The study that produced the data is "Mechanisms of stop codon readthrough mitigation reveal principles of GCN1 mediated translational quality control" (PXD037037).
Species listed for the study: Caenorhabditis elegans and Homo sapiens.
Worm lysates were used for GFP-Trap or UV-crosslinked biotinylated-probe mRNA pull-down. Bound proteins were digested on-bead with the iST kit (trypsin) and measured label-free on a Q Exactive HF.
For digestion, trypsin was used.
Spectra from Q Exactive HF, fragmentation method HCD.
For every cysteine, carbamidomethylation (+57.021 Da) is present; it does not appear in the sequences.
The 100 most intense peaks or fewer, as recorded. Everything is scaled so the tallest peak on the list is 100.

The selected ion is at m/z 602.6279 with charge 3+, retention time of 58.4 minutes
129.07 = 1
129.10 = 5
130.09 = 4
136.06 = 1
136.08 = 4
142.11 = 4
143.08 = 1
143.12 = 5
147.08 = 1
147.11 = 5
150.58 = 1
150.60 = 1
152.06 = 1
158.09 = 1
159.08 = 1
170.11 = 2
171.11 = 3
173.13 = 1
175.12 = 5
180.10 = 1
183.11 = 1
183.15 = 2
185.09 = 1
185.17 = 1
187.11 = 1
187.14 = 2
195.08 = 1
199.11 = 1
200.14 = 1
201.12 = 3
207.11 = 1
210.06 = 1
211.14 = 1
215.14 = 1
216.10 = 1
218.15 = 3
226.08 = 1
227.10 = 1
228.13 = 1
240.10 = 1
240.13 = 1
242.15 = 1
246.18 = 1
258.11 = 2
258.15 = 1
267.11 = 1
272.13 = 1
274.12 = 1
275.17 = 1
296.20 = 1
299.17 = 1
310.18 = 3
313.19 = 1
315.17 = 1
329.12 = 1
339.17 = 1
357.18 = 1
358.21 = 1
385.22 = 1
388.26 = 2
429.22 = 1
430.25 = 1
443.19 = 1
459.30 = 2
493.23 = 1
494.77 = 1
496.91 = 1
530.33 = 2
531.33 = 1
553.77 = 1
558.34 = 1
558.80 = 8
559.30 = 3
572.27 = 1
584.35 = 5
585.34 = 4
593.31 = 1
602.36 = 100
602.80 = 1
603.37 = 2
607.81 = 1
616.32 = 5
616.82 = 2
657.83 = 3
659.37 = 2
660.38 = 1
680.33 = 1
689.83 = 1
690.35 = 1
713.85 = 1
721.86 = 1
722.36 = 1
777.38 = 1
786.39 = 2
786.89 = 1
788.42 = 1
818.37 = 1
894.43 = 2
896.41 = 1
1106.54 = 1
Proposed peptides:
- AVEQM(ox)N(deam)GAEFNGRPLR: near certain
Chemical formula: C75H120N24O26S
Error: +5.1 ppm
Intensity explained: 18%
Bonds covered: 7 of 15
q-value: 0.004
Stretches of unproven order: A1-V2, E3-Q4, G7-A8, F10-L15
Fragment assignments: 143.12 [a2]; 158.09 [y1-NH3]; 171.11 [b2]; 175.12 [y1]; 240.10 [GAE-H2O internal]; 258.11 [GAE internal]; 339.17 [VEQ-H2O internal]; 357.18 [VEQ internal]; 430.25 [y7++]; 494.77 [y8++]; 558.80 [y10++]; 559.30 [y10++ isotope]; 607.81 [y11-NH3++]; 616.32 [y11++]; 616.82 [y11++ isotope]; 657.83 [y12-CH4SO++]; 689.83 [y12++]; 786.39 [y14-CH4SO++]; 786.89 [y14-CH4SO++ isotope]; 818.37 [y14++]